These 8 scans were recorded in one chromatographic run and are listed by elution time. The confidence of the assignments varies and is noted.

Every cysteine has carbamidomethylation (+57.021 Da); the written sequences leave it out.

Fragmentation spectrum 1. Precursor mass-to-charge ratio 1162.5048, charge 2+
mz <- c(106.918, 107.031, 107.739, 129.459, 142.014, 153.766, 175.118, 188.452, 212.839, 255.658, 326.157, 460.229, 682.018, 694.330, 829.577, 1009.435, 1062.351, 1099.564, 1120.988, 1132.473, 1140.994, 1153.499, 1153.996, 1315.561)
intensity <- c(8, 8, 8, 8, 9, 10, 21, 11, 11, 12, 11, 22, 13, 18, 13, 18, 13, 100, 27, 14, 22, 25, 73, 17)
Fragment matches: {"175.118": "y1", "1009.435": "y9", "1120.988": "y19^2", "460.229": "b4", "694.330": "b6", "1315.561": "b11", "1153.499": "precursor-18^2", "1153.996": "precursor-17^2"}
Interpretation: (+26)-GGYRPHYNTNEGEEGGYQNR, less likely, 35%

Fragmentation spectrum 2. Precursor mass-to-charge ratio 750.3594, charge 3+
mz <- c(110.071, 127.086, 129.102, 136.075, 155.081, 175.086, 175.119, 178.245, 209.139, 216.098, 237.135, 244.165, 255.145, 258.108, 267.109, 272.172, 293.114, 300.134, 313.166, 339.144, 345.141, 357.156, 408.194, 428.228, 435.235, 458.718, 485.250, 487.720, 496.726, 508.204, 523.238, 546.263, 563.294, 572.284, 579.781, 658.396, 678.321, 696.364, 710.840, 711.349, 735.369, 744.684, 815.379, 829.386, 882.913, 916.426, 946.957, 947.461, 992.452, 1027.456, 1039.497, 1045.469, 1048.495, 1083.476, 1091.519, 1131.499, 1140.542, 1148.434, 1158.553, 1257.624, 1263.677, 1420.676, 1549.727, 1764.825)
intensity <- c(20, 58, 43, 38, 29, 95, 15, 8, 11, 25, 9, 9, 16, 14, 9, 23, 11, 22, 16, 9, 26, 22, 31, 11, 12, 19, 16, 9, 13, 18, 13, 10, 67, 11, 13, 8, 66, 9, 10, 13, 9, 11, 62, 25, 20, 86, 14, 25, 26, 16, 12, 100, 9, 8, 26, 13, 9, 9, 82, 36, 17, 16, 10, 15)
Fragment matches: {"175.119": "y1", "272.172": "y2", "435.235": "y3", "563.294": "y4", "678.321": "y5", "815.379": "y6", "408.194": "y6^2", "916.426": "y7", "458.718": "y7^2", "1045.469": "y8", "523.238": "y8^2", "1158.553": "y9", "579.781": "y9^2", "1257.624": "y10", "1420.676": "y11", "710.840": "y11^2", "1549.727": "y12", "1764.825": "y14", "882.913": "y14^2", "946.957": "y15^2", "155.081": "b2", "357.156": "b3", "485.250": "b4", "572.284": "b5", "829.386": "b7", "992.452": "b8", "496.726": "b8^2", "1091.519": "b9", "546.263": "b9^2", "255.145": "y2-17", "1027.456": "y8-18", "1140.542": "y9-18", "339.144": "b3-18", "487.720": "b8-18^2", "127.086": "a2", "744.684": "precursor-17^3", "216.098": "SQ internal", "258.108": "QE internal", "293.114": "EY internal", "300.134": "PW(ox) internal", "345.141": "SQE internal", "428.228": "PW(ox)K internal", "508.204": "SQEY internal", "110.071": "immonium H", "136.075": "immonium Y", "947.461": "y15^2 M+1"}
Interpretation: GPW(ox)KSQEYVIETHDQYPR, more likely than not, 75%

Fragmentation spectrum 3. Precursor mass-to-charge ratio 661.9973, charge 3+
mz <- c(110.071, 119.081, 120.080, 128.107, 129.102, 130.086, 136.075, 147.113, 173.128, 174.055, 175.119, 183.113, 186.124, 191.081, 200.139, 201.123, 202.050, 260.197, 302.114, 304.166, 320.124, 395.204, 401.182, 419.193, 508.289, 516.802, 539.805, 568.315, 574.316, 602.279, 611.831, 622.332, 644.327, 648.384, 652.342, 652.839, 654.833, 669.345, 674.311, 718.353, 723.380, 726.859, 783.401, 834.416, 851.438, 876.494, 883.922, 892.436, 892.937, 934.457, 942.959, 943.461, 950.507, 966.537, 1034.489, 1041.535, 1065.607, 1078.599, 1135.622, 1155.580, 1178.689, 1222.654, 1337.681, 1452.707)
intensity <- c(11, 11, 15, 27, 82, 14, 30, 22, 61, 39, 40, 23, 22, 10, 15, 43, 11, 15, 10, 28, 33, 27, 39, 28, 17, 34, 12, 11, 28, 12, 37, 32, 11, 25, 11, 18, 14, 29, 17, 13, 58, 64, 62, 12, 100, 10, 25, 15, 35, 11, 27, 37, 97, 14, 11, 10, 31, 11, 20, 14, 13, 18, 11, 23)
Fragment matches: {"175.119": "y1", "395.204": "y3", "508.289": "y4", "622.332": "y5", "723.380": "y6", "851.438": "y7", "950.507": "y8", "1078.599": "y9", "539.805": "y9^2", "1135.622": "y10", "568.315": "y10^2", "1222.654": "y11", "611.831": "y11^2", "1337.681": "y12", "669.345": "y12^2", "1452.707": "y13", "726.859": "y13^2", "783.401": "y14^2", "892.436": "y15^2", "942.959": "y16^2", "201.123": "b2", "419.193": "b3", "1034.489": "b9", "834.416": "y7-17", "883.922": "y15-17^2", "183.113": "b2-18", "401.182": "b3-18", "173.128": "a2", "186.124": "GK internal", "302.114": "TW(diox)-18 internal", "320.124": "TW(diox) internal", "136.075": "immonium Y", "943.461": "y16^2 M+1"}
Interpretation: VTW(diox)IDDSGKVQTNLGYR, highly likely, 90%
Modified residues: dioxidation on W3

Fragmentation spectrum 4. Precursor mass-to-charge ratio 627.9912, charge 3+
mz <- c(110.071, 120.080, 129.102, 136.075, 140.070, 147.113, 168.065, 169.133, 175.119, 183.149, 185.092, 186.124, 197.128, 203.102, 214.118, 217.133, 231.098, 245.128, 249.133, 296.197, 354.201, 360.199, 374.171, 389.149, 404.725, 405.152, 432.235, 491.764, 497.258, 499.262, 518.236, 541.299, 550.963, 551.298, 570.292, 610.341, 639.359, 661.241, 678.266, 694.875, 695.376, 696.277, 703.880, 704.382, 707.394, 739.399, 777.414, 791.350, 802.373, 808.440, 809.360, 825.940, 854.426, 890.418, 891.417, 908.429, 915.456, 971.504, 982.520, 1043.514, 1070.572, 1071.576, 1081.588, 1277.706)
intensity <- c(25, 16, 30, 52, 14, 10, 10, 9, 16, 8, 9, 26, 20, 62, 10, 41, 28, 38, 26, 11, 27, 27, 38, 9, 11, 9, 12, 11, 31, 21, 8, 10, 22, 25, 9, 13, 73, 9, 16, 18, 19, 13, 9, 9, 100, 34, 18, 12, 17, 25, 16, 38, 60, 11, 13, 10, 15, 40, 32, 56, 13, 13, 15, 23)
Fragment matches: {"175.119": "y1", "432.235": "y3", "739.399": "y6", "854.426": "y7", "982.520": "y8", "491.764": "y8^2", "1081.588": "y9", "541.299": "y9^2", "1277.706": "y11", "639.359": "y11^2", "703.880": "y12^2", "777.414": "y13^2", "825.940": "y14^2", "550.963": "y14^3", "231.098": "b2", "694.875": "y12-18^2", "203.102": "a2", "296.197": "PVV internal", "374.171": "EPF internal", "570.292": "PFEPV internal", "110.071": "immonium H", "120.080": "immonium F", "551.298": "y14^3 M+1", "695.376": "y12-18^2 M+1", "704.382": "y12^2 M+1"}
Interpretation: TEPFEPVVKDGHIWAR isolated at M+1, almost certain, 99%
Modified residues: none

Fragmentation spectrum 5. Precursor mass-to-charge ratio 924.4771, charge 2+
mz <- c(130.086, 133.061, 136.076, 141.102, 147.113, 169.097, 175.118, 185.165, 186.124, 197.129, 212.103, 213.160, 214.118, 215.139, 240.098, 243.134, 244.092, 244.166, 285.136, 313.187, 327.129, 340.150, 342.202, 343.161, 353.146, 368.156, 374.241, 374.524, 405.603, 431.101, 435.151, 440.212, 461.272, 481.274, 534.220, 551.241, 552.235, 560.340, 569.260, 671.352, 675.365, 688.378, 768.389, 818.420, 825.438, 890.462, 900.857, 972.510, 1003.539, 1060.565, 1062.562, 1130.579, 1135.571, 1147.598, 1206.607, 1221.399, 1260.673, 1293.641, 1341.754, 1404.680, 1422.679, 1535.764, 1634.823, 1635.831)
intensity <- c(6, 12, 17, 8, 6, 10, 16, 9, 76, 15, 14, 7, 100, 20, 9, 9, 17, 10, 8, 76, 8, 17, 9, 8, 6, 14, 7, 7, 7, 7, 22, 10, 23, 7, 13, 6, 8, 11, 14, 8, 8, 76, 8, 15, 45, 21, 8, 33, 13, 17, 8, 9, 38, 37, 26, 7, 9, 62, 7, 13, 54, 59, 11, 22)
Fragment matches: {"175.118": "y1", "688.378": "y5", "825.438": "y6", "972.510": "y7", "1135.571": "y8", "1206.607": "y9", "1293.641": "y10", "1422.679": "y11", "1535.764": "y12", "768.389": "y12^2", "1634.823": "y13", "214.118": "b2", "313.187": "b3", "671.352": "y5-17", "1404.680": "y11-18", "186.124": "a2", "185.165": "VL-28 internal", "213.160": "VL internal", "215.139": "LE-28 internal", "243.134": "LE internal", "285.136": "FH internal", "342.202": "VLE internal", "136.076": "immonium Y", "1635.831": "y13 M+1"}
Interpretation: NVVLESAYFHPTW(ox)IR, more likely than not, 65%; else NVVLESAYFHP(ox)TWIR, less likely, 5%

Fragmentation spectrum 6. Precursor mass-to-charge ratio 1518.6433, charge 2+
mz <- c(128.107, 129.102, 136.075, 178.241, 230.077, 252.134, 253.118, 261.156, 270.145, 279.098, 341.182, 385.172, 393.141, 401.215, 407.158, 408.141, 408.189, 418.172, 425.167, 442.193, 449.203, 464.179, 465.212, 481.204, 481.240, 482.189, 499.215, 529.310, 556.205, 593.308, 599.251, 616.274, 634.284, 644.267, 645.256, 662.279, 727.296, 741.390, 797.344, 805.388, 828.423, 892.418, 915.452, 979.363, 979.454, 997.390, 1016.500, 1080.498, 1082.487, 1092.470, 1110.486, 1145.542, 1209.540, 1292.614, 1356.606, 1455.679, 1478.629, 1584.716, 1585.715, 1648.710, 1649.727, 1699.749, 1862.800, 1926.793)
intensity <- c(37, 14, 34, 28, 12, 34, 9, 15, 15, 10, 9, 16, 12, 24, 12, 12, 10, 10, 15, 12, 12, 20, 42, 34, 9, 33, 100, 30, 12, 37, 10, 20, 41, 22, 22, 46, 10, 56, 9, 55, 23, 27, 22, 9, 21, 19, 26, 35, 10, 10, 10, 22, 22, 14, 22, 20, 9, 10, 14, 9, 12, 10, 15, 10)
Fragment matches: {"261.156": "y2", "408.189": "y3", "465.212": "y4", "593.308": "y5", "805.388": "y7", "892.418": "y8", "979.454": "y9", "1080.498": "y10", "1209.540": "y11", "1356.606": "y12", "1648.710": "y14", "1926.793": "y16", "270.145": "b2", "385.172": "b3", "442.193": "b4", "499.215": "b5", "662.279": "b6", "997.390": "b9", "129.102": "y1-18", "401.215": "y4-64", "529.310": "y5-64", "741.390": "y7-64", "828.423": "y8-64", "915.452": "y9-64", "1016.500": "y10-64", "1145.542": "y11-64", "1292.614": "y12-64", "1455.679": "y13-64", "1584.716": "y14-64", "1699.749": "y15-64", "1862.800": "y16-64", "252.134": "b2-18", "253.118": "b2-17", "425.167": "b4-17", "481.204": "b5-18", "482.189": "b5-17", "644.267": "b6-18", "645.256": "b6-17", "1092.470": "b10-18", "128.107": "a1", "634.284": "a6", "230.077": "ND internal", "279.098": "YD internal", "341.182": "PDK internal", "393.141": "DGGY internal", "408.141": "YDE internal", "449.203": "YDGL internal", "136.075": "immonium Y", "1585.715": "y14-64 M+1", "1649.727": "y14 M+1"}
Interpretation: (ac)-INDGGYYDGLYDEYFETSSPDKGM(ox)NK, more likely than not, 75%

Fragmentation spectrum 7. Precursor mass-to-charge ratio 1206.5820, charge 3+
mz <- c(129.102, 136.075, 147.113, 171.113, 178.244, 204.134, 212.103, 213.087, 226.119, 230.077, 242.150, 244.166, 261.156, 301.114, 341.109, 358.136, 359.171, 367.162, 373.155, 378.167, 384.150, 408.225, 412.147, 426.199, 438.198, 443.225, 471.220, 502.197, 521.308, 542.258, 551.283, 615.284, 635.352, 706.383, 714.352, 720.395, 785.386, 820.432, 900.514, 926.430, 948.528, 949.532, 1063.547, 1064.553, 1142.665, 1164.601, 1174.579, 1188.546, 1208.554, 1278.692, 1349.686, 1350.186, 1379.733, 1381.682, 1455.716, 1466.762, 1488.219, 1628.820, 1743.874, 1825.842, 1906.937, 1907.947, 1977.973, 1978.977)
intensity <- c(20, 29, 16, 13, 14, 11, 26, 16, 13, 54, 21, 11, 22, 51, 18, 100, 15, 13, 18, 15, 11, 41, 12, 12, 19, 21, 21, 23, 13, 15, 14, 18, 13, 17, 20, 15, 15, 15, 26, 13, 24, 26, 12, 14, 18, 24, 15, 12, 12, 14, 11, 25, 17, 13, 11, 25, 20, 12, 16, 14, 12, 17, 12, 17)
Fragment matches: {"147.113": "y1", "204.134": "y2", "261.156": "y3", "408.225": "y4", "521.308": "y5", "635.352": "y6", "706.383": "y7", "820.432": "y8", "948.528": "y9", "1063.547": "y10", "1164.601": "y11", "1628.820": "y15", "230.077": "b2", "301.114": "b3", "358.136": "b4", "471.220": "b5", "542.258": "b6", "129.102": "y1-18", "341.109": "b4-17", "443.225": "a5", "171.113": "GI internal", "213.087": "PD internal", "226.119": "PGA internal", "242.150": "AGI internal", "367.162": "PDPG internal", "373.155": "PGAM(ox) internal", "438.198": "PDPGA internal", "502.197": "PGAM(ox)E internal", "615.284": "PGAM(ox)EL internal", "136.075": "immonium Y", "949.532": "y9 M+1", "1064.553": "y10 M+1"}
Interpretation: NDAGIATPDPGAM(ox)ELVAAYNYSTLTDKNANIFGGK isolated at M+2, less likely, 35%; else NDAGIATPDPGAM(ox)ELVAAYN(deam)YSTLTDKNANIFGGK isolated at M+1, less likely, 30%; else NDAGIATPDP(ox)GAMELVAAYNYSTLTDKNANIFGGK isolated at M+2, less likely, 30%

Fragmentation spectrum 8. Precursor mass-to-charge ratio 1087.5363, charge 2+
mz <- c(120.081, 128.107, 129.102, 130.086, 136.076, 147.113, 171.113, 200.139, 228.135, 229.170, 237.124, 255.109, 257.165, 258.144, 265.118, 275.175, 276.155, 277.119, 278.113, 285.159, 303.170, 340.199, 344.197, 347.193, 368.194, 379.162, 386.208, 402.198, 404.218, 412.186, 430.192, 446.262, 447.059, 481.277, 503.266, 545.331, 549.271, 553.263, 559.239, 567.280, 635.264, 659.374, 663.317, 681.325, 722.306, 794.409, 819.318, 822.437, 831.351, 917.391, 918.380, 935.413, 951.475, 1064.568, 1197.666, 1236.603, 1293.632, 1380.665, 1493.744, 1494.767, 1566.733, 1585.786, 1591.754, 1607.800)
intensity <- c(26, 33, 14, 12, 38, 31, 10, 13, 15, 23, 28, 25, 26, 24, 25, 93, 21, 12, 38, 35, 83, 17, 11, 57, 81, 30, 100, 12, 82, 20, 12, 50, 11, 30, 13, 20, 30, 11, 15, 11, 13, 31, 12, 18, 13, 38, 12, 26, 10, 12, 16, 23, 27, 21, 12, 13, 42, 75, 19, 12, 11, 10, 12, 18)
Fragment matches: {"147.113": "y1", "276.155": "y2", "347.193": "y3", "446.262": "y4", "545.331": "y5", "659.374": "y6", "822.437": "y7", "951.475": "y8", "1064.568": "y9", "1236.603": "y11", "1293.632": "y12", "1380.665": "y13", "1493.744": "y14", "1607.800": "y15", "303.170": "b2", "404.218": "b3", "567.280": "b4", "681.325": "b5", "794.409": "b6", "129.102": "y1-18", "130.086": "y1-17", "258.144": "y2-18", "285.159": "b2-18", "386.208": "b3-18", "549.271": "b4-18", "663.317": "b5-18", "128.107": "a1", "275.175": "a2", "171.113": "VA internal", "200.139": "NI-28 internal", "228.135": "NI internal", "237.124": "TY-28 internal", "265.118": "TY internal", "278.113": "YN internal", "379.162": "TYN internal", "412.186": "FTY internal", "120.081": "immonium F", "136.076": "immonium Y"}
Interpretation: (ac)-LFTYNISGGDIEYNVVAEK, highly likely, 85%
Modified residues: acetylation on the N-terminus

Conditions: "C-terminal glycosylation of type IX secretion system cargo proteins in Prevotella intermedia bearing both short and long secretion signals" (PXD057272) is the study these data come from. The sample originates from Prevotella intermedia ATCC 25611 = DSM 20706. The sample: strain: ATCC 25611; medium: brain-heart infusion and tryptic soy broth with hemin, vitamin K and cysteine; time: 24 h growth. Protease used: trypsin. Instrument = Orbitrap Fusion Lumos.